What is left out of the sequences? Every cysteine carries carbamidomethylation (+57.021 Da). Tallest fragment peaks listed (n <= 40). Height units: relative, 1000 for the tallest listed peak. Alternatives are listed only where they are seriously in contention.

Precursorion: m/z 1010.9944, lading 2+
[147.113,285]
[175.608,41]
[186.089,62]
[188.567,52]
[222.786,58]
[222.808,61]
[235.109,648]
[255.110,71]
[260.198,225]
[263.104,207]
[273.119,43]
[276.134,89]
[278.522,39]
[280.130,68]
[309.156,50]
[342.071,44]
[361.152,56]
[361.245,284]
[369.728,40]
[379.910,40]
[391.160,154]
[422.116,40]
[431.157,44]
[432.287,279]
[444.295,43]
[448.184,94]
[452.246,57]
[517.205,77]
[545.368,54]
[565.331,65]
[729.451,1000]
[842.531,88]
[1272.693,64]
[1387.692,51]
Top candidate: DFQGSVDSNNDLPSLATIK, firm, 99%
Mods: none; Formula: C86H137N23O33; Calculated monoisotopic mass: 2019.9749 Da; Precursor mass error: -0.3 ppm; Source protein: FmHP protein (SMACR_07840, A0A8S8ZLP4); Residues: 75-93; Taxon: Sordaria macrospora; Observed mass: 2019.974 Da
Annotated peaks: 147.11 is y1, 260.20 is y2, 361.25 is y3, 432.29 is y4, 545.37 is y5, 729.45 is y7, 842.53 is y8, 1272.69 is y12, 263.10 is b2, 391.16 is b3, 448.18 is b4, 431.16 is b4-NH3, 517.21 is b5-H2O, 235.11 is a2, 186.09 is internal QG, 255.11 is internal QGS-H2O, 273.12 is internal QGS, 276.13 is internal FQ

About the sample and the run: Taxonomy: Sordaria macrospora. Mycelium grown 3 days in BMM, biotin pulse; lysis, Strep-Tactin affinity capture of biotinylated proteins, SDS-PAGE, in-gel trypsin digestion, C18 StageTips; nanoLC C18 on Q Exactive HF, data-dependent top10 HCD; MaxQuant LFQ. Experimental condition: material: mycelium, biotin affinity-enriched proteins; medium: Biomalt maize medium. Digestion of the proteins employed trypsin. Acquired on Q Exactive HF. Fragments with a clear isotope pattern were recalculated as singly charged ions.